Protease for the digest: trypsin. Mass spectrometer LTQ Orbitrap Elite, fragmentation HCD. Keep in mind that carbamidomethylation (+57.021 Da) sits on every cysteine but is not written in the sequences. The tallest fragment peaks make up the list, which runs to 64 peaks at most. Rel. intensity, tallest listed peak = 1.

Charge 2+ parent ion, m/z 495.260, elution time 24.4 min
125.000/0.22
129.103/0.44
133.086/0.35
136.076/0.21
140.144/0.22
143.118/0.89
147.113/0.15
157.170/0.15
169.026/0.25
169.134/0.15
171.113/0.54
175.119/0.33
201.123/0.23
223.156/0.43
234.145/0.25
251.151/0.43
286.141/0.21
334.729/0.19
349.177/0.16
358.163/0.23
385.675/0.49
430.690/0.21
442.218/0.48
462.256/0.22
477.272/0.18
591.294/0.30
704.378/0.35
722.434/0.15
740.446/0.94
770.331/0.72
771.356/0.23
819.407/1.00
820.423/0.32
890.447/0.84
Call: VADIELDSK
Est. probability: 0.99
Mods: none
Calculated monoisotopic mass: 988.5077 Da
Backbone bonds with an ion: 8 of 8
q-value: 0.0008
Observed mass: 988.505 Da
Order taken from the database: none
Assignments:
125.000/0.22 <?>
129.103/0.44 <y1-H2O>
133.086/0.35 <?>
136.076/0.21 <?>
140.144/0.22 <?>
143.118/0.89 <a2>
147.113/0.15 <y1>
157.170/0.15 <?>
169.026/0.25 <?>
169.134/0.15 <?>
171.113/0.54 <b2>
175.119/0.33 <?>
201.123/0.23 <?>
223.156/0.43 <?>
234.145/0.25 <y2>
251.151/0.43 <?>
286.141/0.21 <b3>
334.729/0.19 <?>
349.177/0.16 <y3>
358.163/0.23 <int. DIE>
385.675/0.49 <?>
430.690/0.21 <?>
442.218/0.48 <?>
462.256/0.22 <y4>
477.272/0.18 <?>
591.294/0.30 <y5>
704.378/0.35 <y6>
722.434/0.15 <?>
740.446/0.94 <?>
770.331/0.72 <?>
771.356/0.23 <?>
819.407/1.00 <y7>
820.423/0.32 <?>
890.447/0.84 <y8>